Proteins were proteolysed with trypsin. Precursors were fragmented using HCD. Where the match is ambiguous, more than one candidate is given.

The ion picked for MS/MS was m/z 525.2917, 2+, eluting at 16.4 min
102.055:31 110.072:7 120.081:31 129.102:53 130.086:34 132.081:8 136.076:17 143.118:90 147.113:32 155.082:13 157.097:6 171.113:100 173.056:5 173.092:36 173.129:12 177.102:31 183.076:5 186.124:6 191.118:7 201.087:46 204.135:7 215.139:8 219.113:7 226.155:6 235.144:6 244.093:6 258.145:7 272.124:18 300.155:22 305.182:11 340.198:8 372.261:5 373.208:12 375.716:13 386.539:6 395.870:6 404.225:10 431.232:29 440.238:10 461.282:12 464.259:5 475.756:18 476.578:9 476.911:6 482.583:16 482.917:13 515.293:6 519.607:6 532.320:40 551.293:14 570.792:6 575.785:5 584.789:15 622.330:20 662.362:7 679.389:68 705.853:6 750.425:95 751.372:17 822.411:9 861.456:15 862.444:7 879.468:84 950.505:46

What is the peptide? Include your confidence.
* VAEAFARTGK, probability 99%

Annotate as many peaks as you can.
b(2) = 171.113 | y(7) = 750.425 | a(2) = 143.118 | y(8) = 879.468 | y(6) = 679.389 | y(1)-H2O = 129.102 | AE internal = 201.087 | y(9) = 950.505 | y(5) = 532.320 | AE-CO internal = 173.092 | y(1)-NH3 = 130.086 | y(1) = 147.113 | immonium F = 120.081 | immonium E = 102.055 | y(8)-H2O^2 = 431.232 | b(3) = 300.155 | y(9)^2 = 475.756 | AEA internal = 272.124 | y(8)-H2O = 861.456 | y(7)^2 = 375.716 | y(4) = 461.282 | y(3) = 305.182 | y(8)^2 = 440.238 | y(6)^2 = 340.198 | AF internal = 219.113 | y(8)-NH3 = 862.444 | y(6)-NH3 = 662.362 | y(2) = 204.135 | AF-CO internal = 191.118 | y(5)-NH3 = 515.293 | y(2)-H2O = 186.124 | AE-H2O internal = 183.076

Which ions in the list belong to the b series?
b2 and b3.

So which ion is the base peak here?
m/z 171.113 represents b(2), namely the first 2 residues (VA), charge 1+.